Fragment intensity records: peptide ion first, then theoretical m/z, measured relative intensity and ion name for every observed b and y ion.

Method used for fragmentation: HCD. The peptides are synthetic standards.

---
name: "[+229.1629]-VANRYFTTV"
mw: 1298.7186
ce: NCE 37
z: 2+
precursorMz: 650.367
msms:
- {mass_to_charge: 118.086, ab: 14, annotation: "y1"}
- {mass_to_charge: 219.134, ab: 88, annotation: "y2"}
- {mass_to_charge: 320.182, ab: 12, annotation: "y3"}
- {mass_to_charge: 329.239, ab: 100, annotation: "b1"}
- {mass_to_charge: 335.714, ab: 100, annotation: "b4++"}
- {mass_to_charge: 400.276, ab: 42, annotation: "b2"}
- {mass_to_charge: 417.245, ab: 22, annotation: "b5++"}
- {mass_to_charge: 467.250, ab: 3, annotation: "y4"}
- {mass_to_charge: 490.779, ab: 31, annotation: "b6++"}
- {mass_to_charge: 514.319, ab: 30, annotation: "b3"}
- {mass_to_charge: 541.303, ab: 41, annotation: "b7++"}
- {mass_to_charge: 591.827, ab: 51, annotation: "b8++"}
- {mass_to_charge: 670.420, ab: 8, annotation: "b4"}
- {mass_to_charge: 786.414, ab: 7, annotation: "y6"}
- {mass_to_charge: 833.483, ab: 1, annotation: "b5"}
- {mass_to_charge: 900.457, ab: 9, annotation: "y7"}
- {mass_to_charge: 971.495, ab: 57, annotation: "y8"}
- {mass_to_charge: 980.552, ab: 5, annotation: "b6"}
- {mass_to_charge: 1081.599, ab: 7, annotation: "b7"}

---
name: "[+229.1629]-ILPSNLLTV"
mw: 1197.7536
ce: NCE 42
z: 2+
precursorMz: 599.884
msms:
- {mass_to_charge: 118.086, ab: 4, annotation: "y1"}
- {mass_to_charge: 219.134, ab: 24, annotation: "y2"}
- {mass_to_charge: 343.254, ab: 37, annotation: "b1"}
- {mass_to_charge: 456.338, ab: 90, annotation: "b2"}
- {mass_to_charge: 553.391, ab: 2, annotation: "b3"}
- {mass_to_charge: 640.423, ab: 17, annotation: "b4"}
- {mass_to_charge: 754.466, ab: 100, annotation: "b5"}
- {mass_to_charge: 867.550, ab: 18, annotation: "b6"}
- {mass_to_charge: 980.634, ab: 1, annotation: "b7"}

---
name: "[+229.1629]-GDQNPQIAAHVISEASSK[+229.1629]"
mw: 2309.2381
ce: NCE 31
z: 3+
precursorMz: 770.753
msms:
- {mass_to_charge: 376.276, ab: 22, annotation: "y1"}
- {mass_to_charge: 463.308, ab: 11, annotation: "y2"}
- {mass_to_charge: 550.340, ab: 19, annotation: "y3"}
- {mass_to_charge: 593.835, ab: 19, annotation: "y9++"}
- {mass_to_charge: 621.377, ab: 30, annotation: "y4"}
- {mass_to_charge: 631.328, ab: 96, annotation: "b10++"}
- {mass_to_charge: 644.320, ab: 19, annotation: "b4"}
- {mass_to_charge: 680.862, ab: 100, annotation: "b11++"}
- {mass_to_charge: 737.404, ab: 52, annotation: "b12++"}
- {mass_to_charge: 750.419, ab: 22, annotation: "y5"}
- {mass_to_charge: 780.920, ab: 11, annotation: "b13++"}
- {mass_to_charge: 837.452, ab: 59, annotation: "y6"}
- {mass_to_charge: 845.442, ab: 11, annotation: "b14++"}
- {mass_to_charge: 869.431, ab: 19, annotation: "b6"}
- {mass_to_charge: 880.960, ab: 15, annotation: "b15++"}
- {mass_to_charge: 950.536, ab: 96, annotation: "y7"}
- {mass_to_charge: 982.516, ab: 15, annotation: "b7"}
- {mass_to_charge: 1049.604, ab: 33, annotation: "y8"}
- {mass_to_charge: 1053.553, ab: 19, annotation: "b8"}
- {mass_to_charge: 1124.590, ab: 48, annotation: "b9"}
- {mass_to_charge: 1186.663, ab: 7, annotation: "y9"}

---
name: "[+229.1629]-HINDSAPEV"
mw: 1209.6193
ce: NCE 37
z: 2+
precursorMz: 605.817
msms:
- {mass_to_charge: 118.086, ab: 4, annotation: "y1"}
- {mass_to_charge: 247.129, ab: 10, annotation: "y2"}
- {mass_to_charge: 344.182, ab: 100, annotation: "y3"}
- {mass_to_charge: 355.195, ab: 29, annotation: "b4++"}
- {mass_to_charge: 367.229, ab: 34, annotation: "b1"}
- {mass_to_charge: 398.711, ab: 27, annotation: "b5++"}
- {mass_to_charge: 415.219, ab: 4, annotation: "y4"}
- {mass_to_charge: 434.230, ab: 5, annotation: "b6++"}
- {mass_to_charge: 480.313, ab: 24, annotation: "b2"}
- {mass_to_charge: 594.356, ab: 8, annotation: "b3"}
- {mass_to_charge: 709.383, ab: 53, annotation: "b4"}
- {mass_to_charge: 796.415, ab: 65, annotation: "b5"}
- {mass_to_charge: 867.452, ab: 70, annotation: "b6"}
- {mass_to_charge: 1093.548, ab: 3, annotation: "b8"}

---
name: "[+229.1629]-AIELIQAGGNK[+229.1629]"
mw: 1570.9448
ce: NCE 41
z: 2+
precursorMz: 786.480
msms:
- {mass_to_charge: 301.207, ab: 59, annotation: "b1"}
- {mass_to_charge: 376.276, ab: 18, annotation: "y1"}
- {mass_to_charge: 414.291, ab: 30, annotation: "b2"}
- {mass_to_charge: 490.319, ab: 8, annotation: "y2"}
- {mass_to_charge: 543.334, ab: 100, annotation: "b3"}
- {mass_to_charge: 547.340, ab: 10, annotation: "y3"}
- {mass_to_charge: 604.362, ab: 27, annotation: "y4"}
- {mass_to_charge: 656.418, ab: 59, annotation: "b4"}
- {mass_to_charge: 675.399, ab: 26, annotation: "y5"}
- {mass_to_charge: 769.502, ab: 23, annotation: "b5"}
- {mass_to_charge: 803.457, ab: 19, annotation: "y6"}
- {mass_to_charge: 897.561, ab: 17, annotation: "b6"}
- {mass_to_charge: 916.541, ab: 10, annotation: "y7"}
- {mass_to_charge: 968.598, ab: 4, annotation: "b7"}
- {mass_to_charge: 1025.619, ab: 1, annotation: "b8"}
- {mass_to_charge: 1029.625, ab: 7, annotation: "y8"}
- {mass_to_charge: 1158.668, ab: 5, annotation: "y9"}
- {mass_to_charge: 1196.684, ab: 2, annotation: "b10"}
- {mass_to_charge: 1271.752, ab: 2, annotation: "y10"}